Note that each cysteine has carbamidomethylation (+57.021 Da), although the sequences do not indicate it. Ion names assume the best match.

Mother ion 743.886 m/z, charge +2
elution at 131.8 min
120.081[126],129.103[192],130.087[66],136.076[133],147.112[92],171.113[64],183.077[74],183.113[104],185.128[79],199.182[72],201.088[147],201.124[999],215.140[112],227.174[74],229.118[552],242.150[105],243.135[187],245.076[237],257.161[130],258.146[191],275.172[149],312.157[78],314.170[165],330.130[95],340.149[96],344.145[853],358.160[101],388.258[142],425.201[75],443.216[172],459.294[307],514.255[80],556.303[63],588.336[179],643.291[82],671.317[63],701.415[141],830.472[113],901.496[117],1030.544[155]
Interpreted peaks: 147.112 y(1) | 275.172 y(2) | 388.258 y(3) | 459.294 y(4) | 588.336 y(5) | 701.415 y(6) | 830.472 y(7) | 901.496 y(8) | 1030.544 y(9) | 229.118 b(2) | 344.145 b(3) | 129.103 y(1)-H2O | 130.087 y(1)-NH3 | 257.161 y(2)-H2O | 258.146 y(2)-NH3 | 201.124 a(2) | 183.077 EA-H2O internal | 185.128 AL internal | 201.088 EA internal | 215.140 IE-CO internal | 242.150 LQ internal | 243.135 IE internal | 245.076 ED internal | 314.170 IEA internal | 330.130 EAE internal | 340.149 EDI-H2O internal | 358.160 EDI internal | 443.216 IEAE internal
Best match: VEDIEAEIEALQK
Match confidence: confident, 99%
Alternatives: -
Molecular formula: C64H107N15O25 | Calculated monoisotopic mass: 1485.7563 Da | Bond coverage: 11 of 12 | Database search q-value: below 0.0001 | Protein: Proline/betaine transporter (MFS-family transporter) (proP, B4F186) | Position in protein: 475-487 | Protein's organism: Proteus mirabilis | Precursor neutral mass: 1485.757 Da | Order not shown by the fragments: V1-E2

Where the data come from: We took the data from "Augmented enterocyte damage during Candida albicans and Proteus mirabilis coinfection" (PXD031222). Organisms in this study: Candida albicans and Proteus mirabilis HI4320. Sample details: strain: HI4320; medium: KBM cell culture medium; treatment: none (unconditioned medium); time: 5 h. The peptides come from proteins digested with trypsin. Run on Q Exactive HF.